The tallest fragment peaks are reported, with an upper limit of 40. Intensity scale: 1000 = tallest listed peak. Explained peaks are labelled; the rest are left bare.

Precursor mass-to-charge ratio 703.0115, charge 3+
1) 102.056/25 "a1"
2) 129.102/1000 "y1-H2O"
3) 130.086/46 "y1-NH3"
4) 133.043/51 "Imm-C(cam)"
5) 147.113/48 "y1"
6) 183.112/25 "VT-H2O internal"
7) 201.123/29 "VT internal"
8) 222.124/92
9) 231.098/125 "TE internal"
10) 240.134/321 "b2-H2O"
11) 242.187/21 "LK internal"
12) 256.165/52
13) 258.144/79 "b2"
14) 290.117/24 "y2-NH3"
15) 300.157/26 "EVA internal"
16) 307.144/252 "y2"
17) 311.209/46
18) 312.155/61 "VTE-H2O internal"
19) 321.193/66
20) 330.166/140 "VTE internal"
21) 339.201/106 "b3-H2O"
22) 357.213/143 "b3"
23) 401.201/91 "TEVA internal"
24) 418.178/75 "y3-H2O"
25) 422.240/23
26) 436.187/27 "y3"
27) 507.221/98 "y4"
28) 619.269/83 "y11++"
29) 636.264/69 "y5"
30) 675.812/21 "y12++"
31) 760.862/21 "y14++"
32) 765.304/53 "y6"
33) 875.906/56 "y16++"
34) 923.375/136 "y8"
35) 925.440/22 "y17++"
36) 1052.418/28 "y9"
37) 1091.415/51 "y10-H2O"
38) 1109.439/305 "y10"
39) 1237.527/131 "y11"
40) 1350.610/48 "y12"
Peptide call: EKVTEVALKGEGTEEAEC[+57.0215]K, probability 99%
Mods: carbamidomethylation on C18
Elemental formula: C87H147N23O35S
Monoisotopic mass: 2106.0151 Da
Mass error: -1.1 ppm
Intensity explained: 93%
Source protein: A-kinase anchor protein 12 (AKAP12, Q02952)
Position in protein: 1297-1315
Organism: Homo sapiens
Precursor neutral mass: 2106.013 Da
Order not fixed by the main ion series: E1-K2, T4-E5, V6-A7, G12-T13

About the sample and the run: The sample was obtained from Homo sapiens. Sample details: strain: HUVEC (primary human umbilical vein endothelial cells); material: endothelial cells; treatment: interleukin 1-beta; extract: cytoplasmic fraction; method: Q Exactive, data-dependent acquisition, label-free. Proteins were cut into peptides with trypsin. Note that fragmentation was by HCD.